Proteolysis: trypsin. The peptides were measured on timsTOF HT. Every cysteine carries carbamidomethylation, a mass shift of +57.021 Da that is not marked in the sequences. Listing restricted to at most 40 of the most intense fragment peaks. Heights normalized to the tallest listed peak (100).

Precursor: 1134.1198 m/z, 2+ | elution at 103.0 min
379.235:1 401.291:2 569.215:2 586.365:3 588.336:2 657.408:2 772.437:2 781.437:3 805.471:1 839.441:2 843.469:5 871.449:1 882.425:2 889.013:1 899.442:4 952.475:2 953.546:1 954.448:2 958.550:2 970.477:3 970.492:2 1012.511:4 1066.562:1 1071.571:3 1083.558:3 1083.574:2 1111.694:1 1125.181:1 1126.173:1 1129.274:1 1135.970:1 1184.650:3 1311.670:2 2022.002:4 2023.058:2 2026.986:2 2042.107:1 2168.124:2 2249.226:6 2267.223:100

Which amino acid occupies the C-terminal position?
It is arginine (R).

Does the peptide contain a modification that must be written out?
No modification to report.

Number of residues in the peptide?
Peptide length = 22 residues.

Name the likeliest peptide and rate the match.
VGAELDNSLALIDIADAGQLLR
Assignment confidence: very strong

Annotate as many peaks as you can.
401.291 [y3], 586.365 [y5], 657.408 [y6], 772.437 [y7], 843.469 [y8], 1071.571 [y10], 1184.650 [y11], 2168.124 [y21], 899.442 [b9], 970.477 [b10], 1083.574 [b11], 1311.670 [b13], 2023.058 [y19-NH3], 882.425 [b9-NH3], 952.475 [b10-H2O], 1066.562 [b11-NH3], 871.449 [a9], 2267.223 [prec]

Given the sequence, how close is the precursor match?
Calculation gives m/z 1134.1157, hence an error of +3.6 ppm.

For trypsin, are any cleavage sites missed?
No, none.